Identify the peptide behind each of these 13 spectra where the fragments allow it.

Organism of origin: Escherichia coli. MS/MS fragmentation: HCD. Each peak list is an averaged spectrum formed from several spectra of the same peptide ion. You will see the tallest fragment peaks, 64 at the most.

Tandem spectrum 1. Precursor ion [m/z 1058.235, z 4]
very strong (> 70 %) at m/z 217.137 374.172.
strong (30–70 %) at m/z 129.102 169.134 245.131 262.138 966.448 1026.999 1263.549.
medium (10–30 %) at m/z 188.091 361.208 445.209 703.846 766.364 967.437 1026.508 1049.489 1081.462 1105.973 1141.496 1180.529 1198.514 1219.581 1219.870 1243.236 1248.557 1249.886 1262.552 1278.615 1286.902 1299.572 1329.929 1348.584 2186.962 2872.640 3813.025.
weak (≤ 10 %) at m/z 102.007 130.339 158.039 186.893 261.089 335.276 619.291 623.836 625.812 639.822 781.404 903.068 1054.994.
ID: LMEIAQQQHAQQQTAGADASANNAKDDDVVDAEFEEVKD - 90%
Order not fixed by the main ion series: L1-M2, A5-Q11, T14-A15, G16-A17, D18-V29, A32-E33, K38-D39
What each peak is:
  217.137 a2+
  374.172 b3+
  245.131 b2+
  262.138 y2+
  966.448 y8+
  1248.557 y35+++
  361.208 y3+
  1262.552 y24++
  967.437 y8+ 13C
  1081.462 y9+
  1278.615 b11+
  1180.529 y10+
  1198.514 y22++
  445.209 int MEIA
  1348.584 y26++
  766.364 y6+
  703.846 b12++
  619.291 y5+
  261.089 int ME
  639.822 b11++

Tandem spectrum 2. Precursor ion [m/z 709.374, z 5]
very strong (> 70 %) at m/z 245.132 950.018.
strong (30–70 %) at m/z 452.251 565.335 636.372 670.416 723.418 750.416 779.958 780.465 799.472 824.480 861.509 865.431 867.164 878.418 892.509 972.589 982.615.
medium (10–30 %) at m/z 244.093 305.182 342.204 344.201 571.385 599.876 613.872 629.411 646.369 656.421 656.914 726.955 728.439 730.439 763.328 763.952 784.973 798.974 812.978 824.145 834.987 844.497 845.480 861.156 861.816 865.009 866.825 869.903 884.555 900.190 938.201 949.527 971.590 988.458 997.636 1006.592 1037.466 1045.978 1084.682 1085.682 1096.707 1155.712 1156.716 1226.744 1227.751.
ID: MLVSKKPMVLVILDGYGYREEQQDNAIFSAK - 90%
Order not fixed by the main ion series: M1-L2, S4-V11, G17-D24, S29-K31
What each peak is:
  245.132 b2+
  452.251 y4+
  565.335 y5+
  750.416 y7+
  878.418 y15++
  670.416 b12++
  636.372 y6+
  613.872 b11++
  305.182 y3+
  869.903 y15-NH3++
  1227.751 b11+ 13C
  1226.744 b11+
  344.201 b3+
  1037.466 y18-NH3++
  1045.978 y18++
  988.458 y17++
  812.978 b15++
  342.204 int ILD
  726.955 b13++

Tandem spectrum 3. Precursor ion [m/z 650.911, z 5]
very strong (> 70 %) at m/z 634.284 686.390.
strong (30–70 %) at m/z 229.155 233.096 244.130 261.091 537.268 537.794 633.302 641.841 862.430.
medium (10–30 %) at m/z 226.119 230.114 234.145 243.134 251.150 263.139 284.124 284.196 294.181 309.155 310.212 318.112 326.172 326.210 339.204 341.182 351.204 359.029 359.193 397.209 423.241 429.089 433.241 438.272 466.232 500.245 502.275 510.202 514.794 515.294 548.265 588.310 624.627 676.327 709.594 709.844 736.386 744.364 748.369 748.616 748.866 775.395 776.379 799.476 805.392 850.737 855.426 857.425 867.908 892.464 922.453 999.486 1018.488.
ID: MEGVANVHLDALEHGDTIAFMHSVQDGAASK - 90%
Order not fixed by the main ion series: M1-E2, V4-V7, H8-E13, G15-M21, G27-A29, S30-K31
What each peak is:
  233.096 a2+
  862.430 y9+
  261.091 b2+
  999.486 y10+
  433.241 y5+
  230.114 int AAS
  500.245 y10++
  850.737 y24+++
  775.395 y8+
  867.908 y17++
  359.193 y4-NH3+
  234.145 y2+
  676.327 y7+
  624.627 y18+++
  318.112 b3+
  548.265 y6+

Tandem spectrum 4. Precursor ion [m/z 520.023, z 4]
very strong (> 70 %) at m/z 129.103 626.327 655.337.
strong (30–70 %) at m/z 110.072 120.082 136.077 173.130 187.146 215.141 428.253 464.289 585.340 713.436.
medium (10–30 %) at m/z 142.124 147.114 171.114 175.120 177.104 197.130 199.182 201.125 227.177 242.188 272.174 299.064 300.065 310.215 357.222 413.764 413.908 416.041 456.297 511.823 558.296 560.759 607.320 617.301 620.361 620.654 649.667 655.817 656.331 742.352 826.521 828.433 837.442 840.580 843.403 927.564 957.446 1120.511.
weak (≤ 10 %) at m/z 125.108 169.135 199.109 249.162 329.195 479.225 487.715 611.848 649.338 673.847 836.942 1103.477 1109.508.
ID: LSGFGNFDLRDKNQRPGR - 90%
Order not fixed by the main ion series: G5-D8, L9-D11, K12-R15, P16-G17
What each peak is:
  655.337 y17+++
  626.327 y16+++
  120.082 imm. F
  428.253 y7++
  173.130 a2+
  558.296 y14+++
  413.908 y10+++
  175.120 y1+
  607.320 y15+++
  201.125 b2+
  828.433 y14-NH3++
  620.361 y10++
  837.442 y14++ 13C
  611.848 y10-NH3++
  329.195 y3+
  836.942 y14++

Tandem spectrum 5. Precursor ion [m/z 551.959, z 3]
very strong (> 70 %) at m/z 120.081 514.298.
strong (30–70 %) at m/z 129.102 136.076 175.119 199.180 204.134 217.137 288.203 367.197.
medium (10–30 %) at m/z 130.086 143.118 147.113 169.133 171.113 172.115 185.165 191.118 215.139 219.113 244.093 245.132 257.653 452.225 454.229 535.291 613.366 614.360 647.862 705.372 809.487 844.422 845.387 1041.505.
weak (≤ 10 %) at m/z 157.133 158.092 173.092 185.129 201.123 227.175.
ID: MLDERAEPVVPELR - 99%
Order not fixed by the main ion series: M1-L2, E4-E7, P8-V9, P11-E12
What each peak is:
  514.298 y4+
  175.119 y1+
  288.203 y2+
  217.137 a2+
  613.366 y5+
  845.387 b7+
  705.372 y12++
  1041.505 b9+
  614.360 y5+ 13C
  809.487 y7+
  647.862 y11++
  245.132 b2+
  257.653 y4++
  158.092 y1-NH3+

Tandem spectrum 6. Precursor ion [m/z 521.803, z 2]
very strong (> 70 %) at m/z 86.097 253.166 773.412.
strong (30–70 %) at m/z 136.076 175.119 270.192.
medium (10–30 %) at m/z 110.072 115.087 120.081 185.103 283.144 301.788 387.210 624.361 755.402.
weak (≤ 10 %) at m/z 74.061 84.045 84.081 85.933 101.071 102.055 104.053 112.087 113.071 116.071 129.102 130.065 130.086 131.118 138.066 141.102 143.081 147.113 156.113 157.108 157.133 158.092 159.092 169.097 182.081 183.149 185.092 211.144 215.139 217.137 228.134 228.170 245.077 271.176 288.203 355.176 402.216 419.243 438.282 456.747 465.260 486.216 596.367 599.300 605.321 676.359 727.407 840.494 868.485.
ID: LRPAWMIR - 99%
Order not fixed by the main ion series: none
What each peak is:
  253.166 b2-NH3+
  86.097 imm. L/I
  773.412 y6+
  175.119 y1+
  270.192 b2+
  755.402 b6+
  387.210 y6++
  624.361 b5+
  104.053 imm. M
  158.092 y1-NH3+
  271.176 y2-NH3+
  840.494 a7+
  605.321 y4+
  112.087 imm. R-NH3
  169.097 int PA
  676.359 y5+
  868.485 b7+
  355.176 int PAW
  159.092 imm. W
  141.102 int PA-CO
  727.407 a6+
  486.216 int PAWM
  456.747 y7-NH3++
  402.216 y3-NH3+
  288.203 y2+
  465.260 y7++
  419.243 y3+
  438.282 b4+
  157.108 y1-H2O+
  596.367 a5+
  599.300 int PAWMI

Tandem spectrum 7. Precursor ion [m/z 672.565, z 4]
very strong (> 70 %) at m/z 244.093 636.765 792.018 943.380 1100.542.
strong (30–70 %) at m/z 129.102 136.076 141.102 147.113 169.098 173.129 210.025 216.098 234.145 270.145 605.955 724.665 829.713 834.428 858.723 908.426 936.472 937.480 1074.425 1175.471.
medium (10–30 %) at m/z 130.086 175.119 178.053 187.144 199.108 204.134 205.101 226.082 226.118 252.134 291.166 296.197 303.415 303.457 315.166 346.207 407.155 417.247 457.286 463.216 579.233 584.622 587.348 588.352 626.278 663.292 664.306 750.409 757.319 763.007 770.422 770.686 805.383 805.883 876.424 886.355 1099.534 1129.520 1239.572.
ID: LSISDGSPDPYM[+15.9949]RRC[+57.0215]TDSQTLSGK - 90%
Order not fixed by the main ion series: G6-D9, P10-C15, T16-L21
What each peak is:
  792.018 y21+++
  173.129 a2+
  136.076 imm. Y
  829.713 y22+++
  129.102 y1-H2O+
  724.665 y19+++
  936.472 y9+
  858.723 y23+++
  147.113 y1+
  605.955 y15+++
  908.426 y15++
  763.007 y20+++
  291.166 y3+
  296.197 b3-H2O+
  204.134 y2+
  876.424 y15-CH4SO++
  130.086 y1-NH3+

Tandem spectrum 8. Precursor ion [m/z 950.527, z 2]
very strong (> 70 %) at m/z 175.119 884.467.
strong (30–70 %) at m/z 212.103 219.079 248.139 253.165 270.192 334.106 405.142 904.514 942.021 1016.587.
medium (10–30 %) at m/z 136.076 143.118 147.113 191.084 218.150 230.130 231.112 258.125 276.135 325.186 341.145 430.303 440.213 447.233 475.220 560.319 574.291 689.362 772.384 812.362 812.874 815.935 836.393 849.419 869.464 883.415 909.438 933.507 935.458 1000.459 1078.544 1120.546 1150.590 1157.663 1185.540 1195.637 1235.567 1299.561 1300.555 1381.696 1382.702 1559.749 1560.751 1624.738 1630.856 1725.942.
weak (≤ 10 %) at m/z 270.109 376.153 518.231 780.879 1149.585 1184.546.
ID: LRPMTGLDKPVAAFLDR - 60%; alternatively another sequence or form - 40%
What each peak is:
  175.119 y1+
  884.467 b8+
  1016.587 y9+
  942.021 precursor-NH3++
  253.165 b2-NH3+
  270.192 b2+
  1630.856 y15+
  1725.942 b16+
  815.935 y15++

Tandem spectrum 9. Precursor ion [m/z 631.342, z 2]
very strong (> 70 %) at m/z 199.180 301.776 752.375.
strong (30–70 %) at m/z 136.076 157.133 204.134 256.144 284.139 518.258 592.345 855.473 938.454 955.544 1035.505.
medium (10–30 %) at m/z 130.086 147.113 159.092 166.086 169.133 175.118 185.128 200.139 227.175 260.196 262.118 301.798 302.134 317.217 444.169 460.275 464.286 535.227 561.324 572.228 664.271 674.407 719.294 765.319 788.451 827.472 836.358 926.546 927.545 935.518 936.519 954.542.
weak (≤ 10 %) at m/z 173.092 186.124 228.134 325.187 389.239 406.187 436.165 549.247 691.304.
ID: LLPWC[+57.0215]GAFLGK - 99%
Order not fixed by the main ion series: G6-A7
What each peak is:
  752.375 y7+
  199.180 a2+
  1035.505 y9+
  938.454 y8+
  204.134 y2+
  518.258 y9++
  592.345 y6+
  147.113 y1+
  227.175 b2+
  159.092 imm. W
  719.294 int PWC[+57.0215]GAF
  317.217 y3+
  444.169 int PWC[+57.0215]
  464.286 y4+
  130.086 y1-NH3+
  572.228 int PWC[+57.0215]GA
  436.165 int C[+57.0215]GAF
  186.124 y2-H2O+

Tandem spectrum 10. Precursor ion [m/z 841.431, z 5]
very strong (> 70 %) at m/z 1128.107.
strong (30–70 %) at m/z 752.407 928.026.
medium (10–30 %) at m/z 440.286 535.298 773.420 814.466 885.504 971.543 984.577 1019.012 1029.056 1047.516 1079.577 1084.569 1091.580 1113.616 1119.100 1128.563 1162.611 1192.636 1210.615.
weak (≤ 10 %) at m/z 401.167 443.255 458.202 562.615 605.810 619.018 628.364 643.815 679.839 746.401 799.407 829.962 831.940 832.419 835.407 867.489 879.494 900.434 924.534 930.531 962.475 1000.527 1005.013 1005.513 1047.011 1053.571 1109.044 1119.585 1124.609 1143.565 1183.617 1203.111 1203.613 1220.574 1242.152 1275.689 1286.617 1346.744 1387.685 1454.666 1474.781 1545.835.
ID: LYLNYLHVTQHNTPDGGIPTIGLPGYSAPSAGTAALNHSGK - 60%; alternatively another sequence or form - 40%
What each peak is:
  1019.012 b18++
  1210.615 y13+
  1203.613 b22++ 13C
  1183.617 b35+++
  962.475 b17++
  562.615 y18+++
  1203.111 b22++
  605.810 y13++
  1109.044 b20-H2O++
  799.407 b13++

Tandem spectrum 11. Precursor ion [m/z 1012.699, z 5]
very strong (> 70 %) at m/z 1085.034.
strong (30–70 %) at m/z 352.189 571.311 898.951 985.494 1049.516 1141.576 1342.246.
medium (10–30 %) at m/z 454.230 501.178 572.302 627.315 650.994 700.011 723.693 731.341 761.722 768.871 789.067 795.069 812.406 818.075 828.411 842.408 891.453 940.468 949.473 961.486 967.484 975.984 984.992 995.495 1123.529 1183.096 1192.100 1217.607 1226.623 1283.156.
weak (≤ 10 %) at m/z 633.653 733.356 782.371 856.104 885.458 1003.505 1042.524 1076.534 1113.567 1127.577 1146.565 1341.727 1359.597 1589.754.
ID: LSAC[+57.0215]HNVLFTGHQAFLTAEALTSISQTTLQN[+0.9840]LSN[+0.9840]LEKGETC[+57.0215]PNELV - 85%; alternatively another sequence or form - 15%
Order not fixed by the main ion series: L1-V7, L8-F9, T10-Q13, S23-T40, P42-V46
What each peak is:
  1085.034 b20++
  1049.516 b19++
  571.311 y5+
  1141.576 b21++
  985.494 b18++ 13C
  898.951 b16++
  949.473 b17++
  842.408 b15++
  984.992 b18++
  940.468 b17-H2O++
  700.011 b19+++
  795.069 b22+++
  723.693 b20+++
  454.230 int PNEL
  1283.156 b24-H2O++
  975.984 b18-H2O++
  1192.100 b22++
  731.341 y6+
  768.871 b14++
  1183.096 b22-H2O++
  501.178 int C[+57.0215]PNE
  733.356 b13++
  782.371 b7+
  1042.524 b9+

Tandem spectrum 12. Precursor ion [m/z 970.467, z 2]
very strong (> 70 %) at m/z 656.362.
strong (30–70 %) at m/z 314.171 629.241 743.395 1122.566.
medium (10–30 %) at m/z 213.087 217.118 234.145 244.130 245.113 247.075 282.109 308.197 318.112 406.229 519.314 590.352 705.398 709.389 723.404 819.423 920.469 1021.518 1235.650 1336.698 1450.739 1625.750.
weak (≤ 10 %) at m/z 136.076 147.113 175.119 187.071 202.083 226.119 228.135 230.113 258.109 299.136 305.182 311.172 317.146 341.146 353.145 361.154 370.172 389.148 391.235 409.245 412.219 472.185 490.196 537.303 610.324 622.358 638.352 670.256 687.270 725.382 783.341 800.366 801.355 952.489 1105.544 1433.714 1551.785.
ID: MDAATNTITTTNN[+0.9840]ALTASK - 90%; alternatively MDAATNTITTTN[+0.9840]NALTASK - 5%
Order not fixed by the main ion series: M1-D2, N12-N13
What each peak is for the first candidate:
  1122.566 y11+
  318.112 b3+
  1021.518 y10+
  1235.650 y12+
  590.352 y6+
  406.229 y4+
  920.469 y9+
  819.423 y8+
  247.075 b2+
  217.118 y2-NH3+
  1450.739 y14+
  244.130 int AAT
  1336.698 y13+
  519.314 y5+
  234.145 y2+
  305.182 y3+
  1551.785 y15+
  389.148 b4+
  472.185 b5-H2O+
  147.113 y1+
  299.136 int TNT-H2O
  258.109 int DAA
  800.366 b8-H2O+
  226.119 int AAT-H2O
  317.146 int TNT
  1105.544 y11-NH3+
  490.196 b5+
  1433.714 y14-NH3+
  361.154 a4+
  187.071 int DA

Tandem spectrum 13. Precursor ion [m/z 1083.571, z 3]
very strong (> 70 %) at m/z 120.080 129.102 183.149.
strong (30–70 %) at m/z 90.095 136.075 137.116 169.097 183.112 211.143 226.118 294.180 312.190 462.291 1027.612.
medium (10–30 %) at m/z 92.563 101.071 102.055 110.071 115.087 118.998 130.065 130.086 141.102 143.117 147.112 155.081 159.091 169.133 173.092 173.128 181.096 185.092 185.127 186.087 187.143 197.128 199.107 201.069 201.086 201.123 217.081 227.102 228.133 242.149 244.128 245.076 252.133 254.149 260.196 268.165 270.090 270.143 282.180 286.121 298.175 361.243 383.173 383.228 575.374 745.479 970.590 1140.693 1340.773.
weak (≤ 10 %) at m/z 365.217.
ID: LSCPITAEDTSGTLYDKLAELGPQGLITTLK - 90%
Order not fixed by the main ion series: L1-S2, C3-L18, A19-E20, P23-Q24, G25-L26
What each peak is:
  129.102 y1-H2O+
  136.075 imm. Y
  1027.612 y10+
  462.291 y4+
  183.112 b2-H2O+
  294.180 int PIT-H2O
  312.190 int PIT
  101.071 imm. Q
  970.590 y9+
  201.123 b2+
  147.112 y1+
  575.374 y5+
  173.128 a2+
  745.479 y7+
  383.173 b4-H2O+
  1340.773 y13+
  286.121 b3-H2O+
  383.228 int PITA
  1140.693 y11+
  260.196 y2+
  361.243 y3+
  130.086 y1-NH3+
  268.165 int LGP
  102.055 imm. E